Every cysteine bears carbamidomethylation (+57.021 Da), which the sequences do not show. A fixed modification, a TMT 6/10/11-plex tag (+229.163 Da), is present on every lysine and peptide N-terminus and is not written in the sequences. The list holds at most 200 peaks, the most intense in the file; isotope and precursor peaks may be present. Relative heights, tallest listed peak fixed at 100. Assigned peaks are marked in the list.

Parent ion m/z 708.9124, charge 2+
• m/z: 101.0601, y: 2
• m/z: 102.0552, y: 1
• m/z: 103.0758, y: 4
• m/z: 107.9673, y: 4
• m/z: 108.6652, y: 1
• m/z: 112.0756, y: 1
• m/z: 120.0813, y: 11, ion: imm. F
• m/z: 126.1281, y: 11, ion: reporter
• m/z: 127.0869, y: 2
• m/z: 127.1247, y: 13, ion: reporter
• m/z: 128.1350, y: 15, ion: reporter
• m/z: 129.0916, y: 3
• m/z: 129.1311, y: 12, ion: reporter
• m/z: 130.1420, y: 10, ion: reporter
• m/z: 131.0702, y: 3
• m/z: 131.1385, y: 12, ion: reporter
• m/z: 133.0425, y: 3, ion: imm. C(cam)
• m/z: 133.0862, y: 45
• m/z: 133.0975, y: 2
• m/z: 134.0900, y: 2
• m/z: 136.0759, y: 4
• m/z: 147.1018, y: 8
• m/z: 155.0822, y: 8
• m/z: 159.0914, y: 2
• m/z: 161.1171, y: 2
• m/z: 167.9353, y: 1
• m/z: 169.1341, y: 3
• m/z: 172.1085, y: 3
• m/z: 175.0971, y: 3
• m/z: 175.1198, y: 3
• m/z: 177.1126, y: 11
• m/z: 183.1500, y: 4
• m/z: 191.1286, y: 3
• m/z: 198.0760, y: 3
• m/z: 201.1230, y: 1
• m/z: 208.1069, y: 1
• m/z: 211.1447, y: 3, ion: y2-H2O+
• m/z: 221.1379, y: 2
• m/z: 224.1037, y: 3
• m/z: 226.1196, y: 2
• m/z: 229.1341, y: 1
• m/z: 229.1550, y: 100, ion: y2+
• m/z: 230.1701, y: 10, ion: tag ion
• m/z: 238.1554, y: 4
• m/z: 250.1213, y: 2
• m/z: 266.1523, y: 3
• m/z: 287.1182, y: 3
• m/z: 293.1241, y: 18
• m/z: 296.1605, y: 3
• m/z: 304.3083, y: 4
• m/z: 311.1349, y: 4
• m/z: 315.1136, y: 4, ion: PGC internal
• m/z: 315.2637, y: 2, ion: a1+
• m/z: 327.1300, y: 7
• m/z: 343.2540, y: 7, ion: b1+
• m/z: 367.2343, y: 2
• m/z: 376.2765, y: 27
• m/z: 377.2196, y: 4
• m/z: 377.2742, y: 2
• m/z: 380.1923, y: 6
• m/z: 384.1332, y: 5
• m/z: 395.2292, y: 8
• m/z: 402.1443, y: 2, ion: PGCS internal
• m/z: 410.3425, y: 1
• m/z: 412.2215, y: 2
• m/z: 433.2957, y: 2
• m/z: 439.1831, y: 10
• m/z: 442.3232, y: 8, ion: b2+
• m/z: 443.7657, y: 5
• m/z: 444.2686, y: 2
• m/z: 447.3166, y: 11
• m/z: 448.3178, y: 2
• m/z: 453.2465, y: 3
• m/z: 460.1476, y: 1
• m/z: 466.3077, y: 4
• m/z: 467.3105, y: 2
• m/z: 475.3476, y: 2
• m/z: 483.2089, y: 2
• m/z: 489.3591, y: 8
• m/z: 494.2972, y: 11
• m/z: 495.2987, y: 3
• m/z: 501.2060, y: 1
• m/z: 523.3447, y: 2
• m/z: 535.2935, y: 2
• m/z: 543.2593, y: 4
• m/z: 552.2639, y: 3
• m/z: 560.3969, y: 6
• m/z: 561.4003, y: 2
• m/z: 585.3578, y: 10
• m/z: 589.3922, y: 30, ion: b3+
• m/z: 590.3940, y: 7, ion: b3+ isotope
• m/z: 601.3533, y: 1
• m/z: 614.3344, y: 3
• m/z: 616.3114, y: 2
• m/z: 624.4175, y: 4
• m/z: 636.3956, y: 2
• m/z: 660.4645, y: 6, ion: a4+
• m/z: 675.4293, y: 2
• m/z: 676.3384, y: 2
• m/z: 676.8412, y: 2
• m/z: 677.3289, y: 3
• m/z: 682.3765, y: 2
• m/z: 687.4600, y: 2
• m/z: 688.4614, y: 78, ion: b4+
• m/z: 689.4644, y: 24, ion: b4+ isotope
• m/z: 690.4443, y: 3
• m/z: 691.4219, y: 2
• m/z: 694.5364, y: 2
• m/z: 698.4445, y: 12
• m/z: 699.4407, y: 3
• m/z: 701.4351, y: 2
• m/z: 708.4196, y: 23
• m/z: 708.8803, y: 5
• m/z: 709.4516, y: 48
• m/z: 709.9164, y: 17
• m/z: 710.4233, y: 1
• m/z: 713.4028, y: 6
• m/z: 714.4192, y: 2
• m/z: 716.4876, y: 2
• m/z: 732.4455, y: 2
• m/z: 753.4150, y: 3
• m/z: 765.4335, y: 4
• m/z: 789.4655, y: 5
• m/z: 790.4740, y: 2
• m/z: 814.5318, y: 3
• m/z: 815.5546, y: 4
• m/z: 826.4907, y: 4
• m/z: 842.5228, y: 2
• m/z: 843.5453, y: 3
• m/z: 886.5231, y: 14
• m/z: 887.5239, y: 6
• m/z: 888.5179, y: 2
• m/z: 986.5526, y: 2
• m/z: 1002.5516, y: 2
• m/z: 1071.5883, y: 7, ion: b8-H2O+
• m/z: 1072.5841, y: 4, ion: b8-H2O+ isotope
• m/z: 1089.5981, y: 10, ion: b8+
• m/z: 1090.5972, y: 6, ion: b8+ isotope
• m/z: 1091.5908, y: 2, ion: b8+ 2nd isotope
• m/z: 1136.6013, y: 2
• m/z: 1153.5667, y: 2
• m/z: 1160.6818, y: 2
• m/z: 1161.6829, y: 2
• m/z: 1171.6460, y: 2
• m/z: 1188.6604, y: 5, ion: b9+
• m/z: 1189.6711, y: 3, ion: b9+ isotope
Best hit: IVFVPGCSVPL (confidence 0.99)
Mods: only the fixed ones
Formula: C64[13C]4H110N13[15N]O16S
Monoisotopic mass: 1415.8049 Da
Source protein: Arginine--tRNA ligase, cytoplasmic (Rars1, P40329)
Protein positions: 363-373
Organism: Rattus norvegicus
Peptide ends: one end was not made by the enzyme
Order taken from the database: P5-S8, P10-L11

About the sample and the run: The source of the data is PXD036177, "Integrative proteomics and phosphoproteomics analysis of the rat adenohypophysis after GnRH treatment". Source organism: Rattus norvegicus. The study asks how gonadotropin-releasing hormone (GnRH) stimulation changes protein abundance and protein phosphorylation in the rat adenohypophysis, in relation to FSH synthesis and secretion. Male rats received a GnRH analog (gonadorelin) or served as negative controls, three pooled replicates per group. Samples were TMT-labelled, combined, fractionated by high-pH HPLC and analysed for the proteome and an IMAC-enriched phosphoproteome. Sample details: material: adenohypophysis; multiplexed conditions: negative control and GnRH (gonadorelin) treated. The sample was digested using trypsin. Setup: Q Exactive HF, HCD.